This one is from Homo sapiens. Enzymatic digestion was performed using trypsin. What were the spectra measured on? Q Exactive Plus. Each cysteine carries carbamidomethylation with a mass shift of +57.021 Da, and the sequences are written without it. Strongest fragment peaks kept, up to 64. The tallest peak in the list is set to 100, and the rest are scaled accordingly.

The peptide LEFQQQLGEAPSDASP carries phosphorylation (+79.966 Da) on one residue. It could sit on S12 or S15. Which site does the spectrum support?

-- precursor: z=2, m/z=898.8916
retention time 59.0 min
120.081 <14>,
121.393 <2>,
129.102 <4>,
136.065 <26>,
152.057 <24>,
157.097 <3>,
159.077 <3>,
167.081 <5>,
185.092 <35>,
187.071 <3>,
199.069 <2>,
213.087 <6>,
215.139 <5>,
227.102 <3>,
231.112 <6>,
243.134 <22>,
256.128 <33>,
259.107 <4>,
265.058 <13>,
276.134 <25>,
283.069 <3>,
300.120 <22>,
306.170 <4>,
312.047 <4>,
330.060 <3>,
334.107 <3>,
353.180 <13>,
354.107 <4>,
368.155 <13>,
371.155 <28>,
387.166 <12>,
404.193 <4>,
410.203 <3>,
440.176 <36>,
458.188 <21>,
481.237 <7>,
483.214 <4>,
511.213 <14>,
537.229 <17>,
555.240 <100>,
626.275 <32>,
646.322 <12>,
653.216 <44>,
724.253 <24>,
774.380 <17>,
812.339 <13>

The signal assigned to y(2) at 283.069 and y(3) at 354.107 is compatible with S15 and not with S12. The site is S15, and the peptide is written LEFQQQLGEAPSDAS(+79.97)P.

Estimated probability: 99%
Peak assignments:
y(2) 283.069
y(3) 354.107
y(6) 653.216
y(7) 724.253
b(2) 243.134
b(5) 646.322
b(6) 774.380
y(2)-98 185.092
y(2)-18 265.058
y(3)-98 256.128
y(4)-98 371.155
y(5)-98 458.188
y(6)-98 555.240
y(7)-98 626.275
y(9)-98 812.339
a(2) 215.139
int GE-28 159.077
int GE 187.071
int FQ 276.134
int PSD 300.120
int FQQ 404.193
imm. F 120.081